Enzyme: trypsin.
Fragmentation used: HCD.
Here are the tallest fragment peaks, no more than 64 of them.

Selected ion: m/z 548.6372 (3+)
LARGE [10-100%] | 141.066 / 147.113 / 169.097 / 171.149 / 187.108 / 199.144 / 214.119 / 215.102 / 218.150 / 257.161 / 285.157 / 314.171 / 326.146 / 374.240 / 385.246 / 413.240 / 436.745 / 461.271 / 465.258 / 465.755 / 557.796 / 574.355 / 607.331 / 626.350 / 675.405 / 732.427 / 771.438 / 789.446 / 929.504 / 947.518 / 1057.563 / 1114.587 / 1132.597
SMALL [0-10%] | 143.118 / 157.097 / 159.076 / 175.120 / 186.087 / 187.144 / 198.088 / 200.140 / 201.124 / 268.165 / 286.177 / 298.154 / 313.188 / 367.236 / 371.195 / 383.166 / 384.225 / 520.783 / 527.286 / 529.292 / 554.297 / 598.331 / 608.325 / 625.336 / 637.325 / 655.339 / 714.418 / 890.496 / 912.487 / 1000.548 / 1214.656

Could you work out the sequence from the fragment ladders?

The neutral mass is 1642.890 Da for the 3+ precursor at m/z 548.6372.

y ions in order from the C-terminus, measured from water plus a proton (19.018):
y1 147.113: +128.095 = K
y2 218.150: +71.037 = A
y? 374.240: +156.090 = a gap that could be R, or G + V
y? 461.271: +87.031 = S
y? 574.355: +113.084 = L/I
y? 675.405: +101.050 = T
y? 732.427: +57.022 = G
y? 789.446: +57.019 = G
y? 890.496: +101.050 = T
y? 947.518: +57.022 = G
y? 1132.597: +185.079 = a gap that could be A + N, or G + Q
Final y -> MH+: 511.30 = a gap of unknown composition

Reading from the N-terminal end, the b series starts at a proton (1.007):
b2 215.102: +214.095 = a gap that could be D + V
b3 314.171: +99.069 = V
b4 413.240: +99.069 = V
b? 626.350: +213.110 = a gap that could be G + R, or N + V
b? 912.487: +286.137 = a gap of unknown composition

Across the two ladders, b 413.240 to the complement of y 1132.597: 99.07 = V
Across the two ladders, b 626.350 to the complement of y 1132.597: 114.04 = possibly N, or G + G
Across the two ladders, b 626.350 to the complement of y 947.518: 71.04 = A

That gives <214.095>VVV<114.04>AGTGGTLS<156.090>AK; these steps do not settle the rest. Read L as L or I.

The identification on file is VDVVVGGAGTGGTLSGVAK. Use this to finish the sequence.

214.095: VD, 214.095 by calculation
114.04: GG, 114.043 by calculation
156.090: GV, 156.090 by calculation
The whole peptide comes to 1642.889 Da, against 1642.890 measured.

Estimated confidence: 0.99
Assignments:
147.113: y1
218.150: y2
374.240: y4
461.271: y5
574.355: y6
675.405: y7
732.427: y8
789.446: y9
890.496: y10
947.518: y11
1132.597: y14
215.102: b2
314.171: b3
413.240: b4
626.350: b7
912.487: b11
200.140: y2-H2O
201.124: y2-NH3
714.418: y8-H2O
771.438: y9-H2O
436.745: y10-H2O^2
929.504: y11-H2O
465.258: y11-H2O^2
1000.548: y12-H2O
1057.563: y13-H2O
1114.587: y14-H2O
557.796: y14-H2O^2
607.331: y15-H2O^2
187.108: a2
286.177: a3
385.246: a4
141.066: internal GT-H2O
157.097: internal VG
159.076: internal GT
171.149: internal VV-CO
186.087: internal GGA
199.144: internal VV
214.119: internal VGG
285.157: internal VGGA
313.188: internal VVGG